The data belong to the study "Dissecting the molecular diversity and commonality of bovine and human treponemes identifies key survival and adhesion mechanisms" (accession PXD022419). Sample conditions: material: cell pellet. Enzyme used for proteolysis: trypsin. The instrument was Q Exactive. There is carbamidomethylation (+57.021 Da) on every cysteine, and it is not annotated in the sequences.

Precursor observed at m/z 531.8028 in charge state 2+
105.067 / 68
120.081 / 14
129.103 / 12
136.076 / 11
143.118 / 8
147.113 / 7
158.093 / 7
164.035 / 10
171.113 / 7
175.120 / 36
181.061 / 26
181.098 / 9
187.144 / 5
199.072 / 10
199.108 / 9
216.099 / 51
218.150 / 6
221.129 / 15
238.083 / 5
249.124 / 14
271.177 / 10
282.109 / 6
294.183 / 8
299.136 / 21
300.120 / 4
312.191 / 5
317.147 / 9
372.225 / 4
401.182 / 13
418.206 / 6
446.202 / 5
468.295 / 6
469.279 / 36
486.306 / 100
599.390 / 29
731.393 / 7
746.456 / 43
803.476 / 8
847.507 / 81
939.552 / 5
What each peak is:
- 175.120: y1 +R
- 486.306: y4 +PTL
- 599.390: y5 +I
- 746.456: y6 +F
- 847.507: y7 +T
- 216.099: b2 +SQ
- 317.147: b3 +T
- 158.093: y1-NH3
- 271.177: y2-NH3
- 372.225: y3-NH3
- 468.295: y4-H2O
- 469.279: y4-NH3
- 199.072: b2-NH3
- 299.136: b3-H2O
- 300.120: b3-NH3
- 446.202: b4-H2O
- 171.113: int. PT-CO
- 181.098: int. PT-H2O
- 199.108: int. PT
- 221.129: int. TF-CO
- 249.124: int. TF
- 294.183: int. IPT-H2O
- 312.191: int. IPT
- 120.081: imm(F)
Sequence: SQTFIPTLR
Confidence: almost certain
Other contenders: none close
PTMs: none
Calculated monoisotopic mass: 1061.5869 Da
Error: +3.9 ppm
Cleavages seen: 5 of 8
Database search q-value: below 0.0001
Source protein: Proline--tRNA ligase (proS, A0AA87NRP9)